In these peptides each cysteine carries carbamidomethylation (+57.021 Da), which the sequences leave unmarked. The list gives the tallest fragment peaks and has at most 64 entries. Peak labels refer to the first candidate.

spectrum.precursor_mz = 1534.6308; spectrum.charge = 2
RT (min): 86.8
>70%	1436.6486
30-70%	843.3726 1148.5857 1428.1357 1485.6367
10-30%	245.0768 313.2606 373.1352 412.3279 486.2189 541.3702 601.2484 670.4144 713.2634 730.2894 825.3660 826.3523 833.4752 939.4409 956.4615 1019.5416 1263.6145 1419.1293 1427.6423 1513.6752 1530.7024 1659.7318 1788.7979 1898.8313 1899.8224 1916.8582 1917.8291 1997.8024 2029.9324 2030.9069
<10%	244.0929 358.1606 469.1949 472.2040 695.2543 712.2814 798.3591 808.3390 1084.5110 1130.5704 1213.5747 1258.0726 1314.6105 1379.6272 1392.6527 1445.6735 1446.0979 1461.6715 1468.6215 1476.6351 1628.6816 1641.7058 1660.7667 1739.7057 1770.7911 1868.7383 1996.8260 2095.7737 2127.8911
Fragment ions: y2 = 313.2606 | y3 = 412.3279 | y4 = 541.3702 | y5 = 670.4144 | y6 = 833.4752 | y8 = 1019.5416 | y9 = 1148.5857 | y10 = 1263.6145 | y11 = 1392.6527 | b2 = 245.0768 | b3 = 358.1606 | b4 = 472.2040 | b5 = 601.2484 | b6 = 730.2894 | b7 = 843.3726 | b8 = 956.4615 | b9 = 1084.5110 | y9-H2O = 1130.5704 | y12-H3PO4 = 1461.6715 | y13-H3PO4 = 1628.6816 | y16-NH3 = 2095.7737 | y17-H3PO4 = 2127.8911 | y23-H3PO4^2 = 1428.1357 | b6-H2O = 712.2814 | b6-NH3 = 713.2634 | b7-H2O = 825.3660 | b7-NH3 = 826.3523 | b8-NH3 = 939.4409 | precursor-H3PO4^2 = 1485.6367 | int(NE) = 244.0929 | int(NEE) = 373.1352 | int(ELNE) = 486.2189
Sequence: DELNEELIQEES(ph)S(ph)EDEGEYEEVR(+6)K(+4), 0.99
Mods: phosphorylation on S12, phosphorylation on S13, a heavy SILAC label on R23 and a SILAC label on K24 | Calculated mass: 3067.2353 Da | Precursor mass error: +3.8 ppm | Bond coverage: 17 of 23 | Source protein: Ribosome quality control complex subunit NEMF (NEMF, O60524) | Location: 736-759 | Protein's organism: Homo sapiens | Measured neutral mass: 3067.247 Da | Order not fixed by the main ion series: D1-E2, E10-S13, G17-E18, R23-K24

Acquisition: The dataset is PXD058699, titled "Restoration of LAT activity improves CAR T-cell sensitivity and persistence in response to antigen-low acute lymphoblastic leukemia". The sample derives from Homo sapiens. The sample: strain: Jurkat (CD22BBz CAR clone) co-incubated with NALM6; material: cells; time: 15 min co-incubation; extract: phosphopeptides (TiO2 and Fe-NTA enrichment); fraction: high pH fraction 6. The protein sample was treated with trypsin for digestion. These are HCD spectra acquired on Q Exactive HF-X.